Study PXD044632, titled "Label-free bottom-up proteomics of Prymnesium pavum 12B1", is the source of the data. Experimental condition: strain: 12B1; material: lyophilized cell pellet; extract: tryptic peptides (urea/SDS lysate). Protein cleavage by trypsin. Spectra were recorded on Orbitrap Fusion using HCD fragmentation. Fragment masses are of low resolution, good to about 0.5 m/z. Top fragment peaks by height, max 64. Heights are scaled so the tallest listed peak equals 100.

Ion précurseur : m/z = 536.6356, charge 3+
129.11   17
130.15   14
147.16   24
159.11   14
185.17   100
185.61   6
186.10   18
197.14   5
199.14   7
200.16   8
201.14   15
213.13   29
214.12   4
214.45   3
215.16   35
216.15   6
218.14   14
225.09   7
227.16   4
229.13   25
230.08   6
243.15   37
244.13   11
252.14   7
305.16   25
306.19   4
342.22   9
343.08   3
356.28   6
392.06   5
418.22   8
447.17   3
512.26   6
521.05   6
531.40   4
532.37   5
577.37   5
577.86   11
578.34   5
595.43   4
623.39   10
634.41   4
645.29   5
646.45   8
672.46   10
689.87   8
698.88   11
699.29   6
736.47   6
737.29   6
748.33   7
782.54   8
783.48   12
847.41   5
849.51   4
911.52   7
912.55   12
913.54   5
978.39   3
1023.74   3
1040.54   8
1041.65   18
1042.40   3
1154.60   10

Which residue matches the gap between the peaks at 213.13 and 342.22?
Subtraction gives 129.09, which matches the residue mass of glutamate (E) (129.04).

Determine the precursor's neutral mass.
1606.885 Da; that is (m/z − 1.00728) times 3.

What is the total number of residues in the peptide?
Residues: 14.

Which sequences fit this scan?
  IVELLEEHNLLSAK [99%]

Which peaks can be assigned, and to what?
129.11: y1-H2O, 147.16: y1, 185.17: a2, 200.16: y2-H2O, 201.14: y2-NH3, 213.13: b2, 218.14: y2, 305.16: y3, 342.22: b3, 418.22: y4, 531.40: y5, 577.37: y10^2, 645.29: y6, 689.87: y12-NH3^2 or y12-H2O^2, 698.88: y12^2, 782.54: y7, 911.52: y8, 1040.54: y9

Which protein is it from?
phosphoenolpyruvate carboxylase (AB1Y20_013305, A0AB34IN59), residues 174 to 187.

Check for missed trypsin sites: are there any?
No missed sites.

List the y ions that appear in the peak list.
y1, y2, y3, y4, y5, y6, y7, y8, y9, y10 and y12.

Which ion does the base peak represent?
The peak at m/z 185.17 comes from a2, that is, the first 2 residues (IV), charge 1+, minus CO.